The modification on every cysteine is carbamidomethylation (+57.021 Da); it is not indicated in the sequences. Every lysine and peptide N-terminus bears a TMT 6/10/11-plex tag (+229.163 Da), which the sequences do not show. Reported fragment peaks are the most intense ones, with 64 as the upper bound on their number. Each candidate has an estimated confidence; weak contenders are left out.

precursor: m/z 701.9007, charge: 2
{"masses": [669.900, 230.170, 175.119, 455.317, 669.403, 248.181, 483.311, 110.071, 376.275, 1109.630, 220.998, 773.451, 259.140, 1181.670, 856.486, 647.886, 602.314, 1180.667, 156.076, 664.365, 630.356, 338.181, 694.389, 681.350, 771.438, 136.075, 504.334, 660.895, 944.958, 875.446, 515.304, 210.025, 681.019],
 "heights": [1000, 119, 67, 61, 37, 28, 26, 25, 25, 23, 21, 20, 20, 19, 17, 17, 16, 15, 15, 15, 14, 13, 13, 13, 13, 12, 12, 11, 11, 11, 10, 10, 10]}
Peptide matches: {"PGVM[Oxidation]PSVTITR": "more likely than not, 65%"}
Identified fragments: 175.119 = y1 +R, 773.451 = y7, 483.311 = b3 +PGV, 630.356 = b4 +M[Oxidation], 259.140 = y2-NH3, 856.486 = y8-CH4SO, 1109.630 = b9-H2O, 455.317 = a3, 669.900 = p-CH4SO^2, 230.170 = cleaved tag

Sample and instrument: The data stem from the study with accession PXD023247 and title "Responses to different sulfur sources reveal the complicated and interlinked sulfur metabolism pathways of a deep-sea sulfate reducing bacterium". Source organism: Oceanidesulfovibrio marinus. Sample conditions: run type: fraction series; strain: CS1; material: cells. Proteolysis: trypsin. Setup: Q Exactive Plus, HCD.